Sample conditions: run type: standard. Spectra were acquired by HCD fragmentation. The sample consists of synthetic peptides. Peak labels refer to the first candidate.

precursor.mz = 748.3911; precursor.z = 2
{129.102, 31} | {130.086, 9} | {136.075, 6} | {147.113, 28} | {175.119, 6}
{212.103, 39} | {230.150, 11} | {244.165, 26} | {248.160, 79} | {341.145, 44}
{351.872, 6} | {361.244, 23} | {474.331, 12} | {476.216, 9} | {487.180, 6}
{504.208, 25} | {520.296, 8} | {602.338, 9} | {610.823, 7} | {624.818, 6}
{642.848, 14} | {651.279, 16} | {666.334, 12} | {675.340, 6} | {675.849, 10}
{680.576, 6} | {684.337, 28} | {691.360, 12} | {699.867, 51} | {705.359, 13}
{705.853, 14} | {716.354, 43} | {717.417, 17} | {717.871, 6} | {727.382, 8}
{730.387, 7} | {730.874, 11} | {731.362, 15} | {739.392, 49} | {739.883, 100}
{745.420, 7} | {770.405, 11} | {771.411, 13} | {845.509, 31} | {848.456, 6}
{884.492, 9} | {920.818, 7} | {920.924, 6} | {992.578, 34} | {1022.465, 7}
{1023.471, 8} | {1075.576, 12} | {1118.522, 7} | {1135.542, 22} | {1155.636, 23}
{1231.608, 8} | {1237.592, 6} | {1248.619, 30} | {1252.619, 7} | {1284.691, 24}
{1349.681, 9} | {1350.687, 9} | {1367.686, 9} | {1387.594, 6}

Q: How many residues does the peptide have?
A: 12 residues.

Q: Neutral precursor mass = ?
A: It is 1494.768 Da, since (m/z − 1.00728) × 2 gives that value.

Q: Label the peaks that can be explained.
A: y1-H2O = 129.102; y1-NH3 = 130.086; immonium Y = 136.075; y1 = 147.113; b2 = 212.103; y2-H2O = 230.150; y2 = 248.160; b3 = 341.145; y3 = 361.244; y4 = 474.331; a4 = 476.216; b4-NH3 = 487.180; b4 = 504.208; b10²⁺ = 624.818; y10²⁺ = 642.848; b5 = 651.279; b11-H2O²⁺ = 666.334; b11²⁺ = 675.340; y11-NH3²⁺ = 691.360; y11²⁺ = 699.867; y6 = 717.417; precursor-H2O²⁺ = 739.392; precursor-NH3²⁺ = 739.883; y7 = 845.509; y8 = 992.578; b8 = 1022.465; b8 iso1 = 1023.471; b9-NH3 = 1118.522; b9 = 1135.542; y9 = 1155.636; b10-NH3 = 1231.608; b10 = 1248.619; y10 = 1284.691; b11 = 1349.681; b11 iso1 = 1350.687

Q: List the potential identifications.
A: PNEYFKNELLTK - 0.99